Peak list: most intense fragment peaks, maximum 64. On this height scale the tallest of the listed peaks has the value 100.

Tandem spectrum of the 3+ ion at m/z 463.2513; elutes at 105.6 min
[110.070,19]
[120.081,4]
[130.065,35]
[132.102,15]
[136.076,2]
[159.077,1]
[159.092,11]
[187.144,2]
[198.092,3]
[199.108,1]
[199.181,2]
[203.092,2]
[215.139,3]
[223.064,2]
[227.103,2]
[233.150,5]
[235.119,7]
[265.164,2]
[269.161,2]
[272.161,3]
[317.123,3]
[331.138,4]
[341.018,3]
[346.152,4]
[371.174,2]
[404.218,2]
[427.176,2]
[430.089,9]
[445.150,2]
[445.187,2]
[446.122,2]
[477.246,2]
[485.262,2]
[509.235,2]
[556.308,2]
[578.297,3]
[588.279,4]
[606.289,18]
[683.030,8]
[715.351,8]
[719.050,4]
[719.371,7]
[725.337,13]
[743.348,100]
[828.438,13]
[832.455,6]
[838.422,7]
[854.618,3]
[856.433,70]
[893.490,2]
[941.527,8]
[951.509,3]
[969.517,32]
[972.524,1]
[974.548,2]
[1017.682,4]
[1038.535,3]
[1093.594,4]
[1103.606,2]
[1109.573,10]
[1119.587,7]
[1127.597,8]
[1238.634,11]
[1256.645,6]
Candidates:
1) HPELEHIIWTL, probability 99%
Molecular formula: C66H98N16O17
Theoretical neutral mass: 1386.7296 Da
Intensity explained: 71%
Protein match: Retinoblastoma-associated protein (RB1, P06400)
Protein's organism: Homo sapiens
Neutral mass: 1386.732 Da
Order not fixed by the main ion series: H1-P2, E3-L4
Peak labels:
132.102 y1
233.150 y2
235.119 b2
477.246 b4
606.289 b5
743.348 b6
856.433 b7
969.517 b8
485.262 b8(2+)
578.297 b9(2+)
1256.645 b10
215.139 y2-H2O
893.490 y7-H2O
346.152 b3-H2O
588.279 b5-H2O
725.337 b6-H2O
838.422 b7-H2O
951.509 b8-H2O
1238.634 b10-H2O
715.351 a6
828.438 a7
941.527 a8
199.108 internal-PE-CO
227.103 internal-PE
509.235 internal-ELEH
719.371 internal-PELEHI
110.070 immonium H
159.092 immonium W

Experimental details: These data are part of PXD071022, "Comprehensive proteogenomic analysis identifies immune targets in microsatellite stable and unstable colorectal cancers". Species of origin: Homo sapiens. Sample conditions: material: primary tumor tissue (large intestine); clinical group: colorectal adenocarcinoma; extract: HLA class I peptides (W6/32 immunoprecipitation). Digestion protocol: none (no protease). The instrument used was Orbitrap Ascend.